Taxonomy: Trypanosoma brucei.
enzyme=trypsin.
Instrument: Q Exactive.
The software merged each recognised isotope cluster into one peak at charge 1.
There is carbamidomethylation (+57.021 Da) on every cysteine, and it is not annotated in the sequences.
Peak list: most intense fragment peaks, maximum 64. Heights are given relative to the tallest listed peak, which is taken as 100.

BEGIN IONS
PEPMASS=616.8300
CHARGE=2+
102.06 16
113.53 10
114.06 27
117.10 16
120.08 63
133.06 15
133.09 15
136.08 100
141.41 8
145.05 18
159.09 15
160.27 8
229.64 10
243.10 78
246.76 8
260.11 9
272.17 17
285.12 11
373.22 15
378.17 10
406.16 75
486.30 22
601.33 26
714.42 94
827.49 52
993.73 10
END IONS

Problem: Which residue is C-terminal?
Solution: It is arginine (R).

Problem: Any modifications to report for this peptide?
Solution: Yes. Reportable: acetylation on the N-terminus.

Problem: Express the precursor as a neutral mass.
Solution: 1231.645 Da, which is the difference m/z − 1.00728 multiplied by 2.

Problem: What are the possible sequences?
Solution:
* (+42.01)-AEYLIDLTPR - secure, 99%

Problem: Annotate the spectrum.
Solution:
Imm-E	102.06
b1	114.06
Imm-Y	136.08
b2	243.10
y2	272.17
y3	373.22
a3	378.17
b3	406.16
y4	486.30
y5	601.33
y6	714.42
y7	827.49

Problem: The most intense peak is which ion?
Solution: Identity of m/z 136.08: Imm-Y - the immonium ion of tyrosine.

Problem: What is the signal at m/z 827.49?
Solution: The annotation at m/z 827.49 is y7, which stands for the last 7 residues (LIDLTPR), charge 1+.

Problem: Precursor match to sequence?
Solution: theoretical_mz=616.8297; error=+0.5 ppm.

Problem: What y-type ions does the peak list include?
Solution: y2, y3, y4, y5, y6 and y7.